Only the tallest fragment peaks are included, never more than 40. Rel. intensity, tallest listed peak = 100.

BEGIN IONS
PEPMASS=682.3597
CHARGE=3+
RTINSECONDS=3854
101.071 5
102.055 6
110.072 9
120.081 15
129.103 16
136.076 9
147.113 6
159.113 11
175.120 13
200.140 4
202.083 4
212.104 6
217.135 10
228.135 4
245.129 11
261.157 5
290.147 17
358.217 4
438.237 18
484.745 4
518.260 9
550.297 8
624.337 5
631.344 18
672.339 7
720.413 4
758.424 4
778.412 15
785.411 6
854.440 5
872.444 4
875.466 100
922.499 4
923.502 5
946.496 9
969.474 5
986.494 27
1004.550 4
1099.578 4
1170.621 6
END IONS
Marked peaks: 102.06 [imm. E], 120.08 [imm. F], 175.12 [y1], 200.14 [internal NI-CO], 202.08 [internal SN], 217.14 [internal PF-CO], 228.14 [internal NI], 245.13 [internal PF], 290.15 [y2], 438.24 [y7^2], 484.75 [b9-H2O^2], 518.26 [y4], 550.30 [b10^2], 631.34 [y5], 672.34 [b6], 778.41 [y6], 785.41 [b7], 854.44 [b8-H2O], 872.44 [b8], 875.47 [y7], 946.50 [y8], 969.47 [b9-NH3], 986.49 [b9], 1099.58 [b10], 1170.62 [b11]
Rank 1: SKVNENISNLAPFLIDDR
Reliability: 0.99
Mods: none
Precursor mass error: -0.8 ppm
Intensity explained: 77%
Bonds covered: 11 of 17
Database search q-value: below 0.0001
Protein: Tyrosine--tRNA ligase, mitochondrial (MSY1, P48527)
Taxon: Saccharomyces cerevisiae

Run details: Species sampled: Saccharomyces cerevisiae. The sample: material: mitochondria; method: Orbitrap Exploris 480, DDA positive mode. Digestion of the proteins employed trypsin.